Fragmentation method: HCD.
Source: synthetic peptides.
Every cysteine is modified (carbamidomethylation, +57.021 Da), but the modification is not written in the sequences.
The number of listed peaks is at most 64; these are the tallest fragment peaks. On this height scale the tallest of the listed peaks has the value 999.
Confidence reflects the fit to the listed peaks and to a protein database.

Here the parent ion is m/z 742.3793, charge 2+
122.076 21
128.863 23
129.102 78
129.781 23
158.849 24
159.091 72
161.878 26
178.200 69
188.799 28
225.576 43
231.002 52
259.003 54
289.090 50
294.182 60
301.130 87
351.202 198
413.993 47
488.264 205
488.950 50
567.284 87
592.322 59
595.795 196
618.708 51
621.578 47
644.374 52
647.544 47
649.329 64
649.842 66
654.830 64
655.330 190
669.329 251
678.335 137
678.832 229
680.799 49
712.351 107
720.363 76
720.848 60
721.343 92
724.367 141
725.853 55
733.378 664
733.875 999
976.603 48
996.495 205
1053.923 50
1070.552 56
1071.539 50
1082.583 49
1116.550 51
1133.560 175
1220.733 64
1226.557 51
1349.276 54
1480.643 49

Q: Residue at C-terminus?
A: It is lysine (K).

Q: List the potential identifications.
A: WNLTTRSHHGFK
Estimated confidence: high

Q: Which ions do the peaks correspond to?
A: {"733.88": "precursor-NH3^2", "733.38": "precursor-H2O^2", "669.33": "b11^2", "996.50": "b8", "488.26": "y4", "351.20": "y3", "595.80": "b10^2", "1133.56": "b9", "712.35": "y6", "567.28": "b9^2", "301.13": "b2", "129.10": "y1-H2O", "159.09": "immonium W", "294.18": "y2", "592.32": "y10^2", "1070.55": "y9"}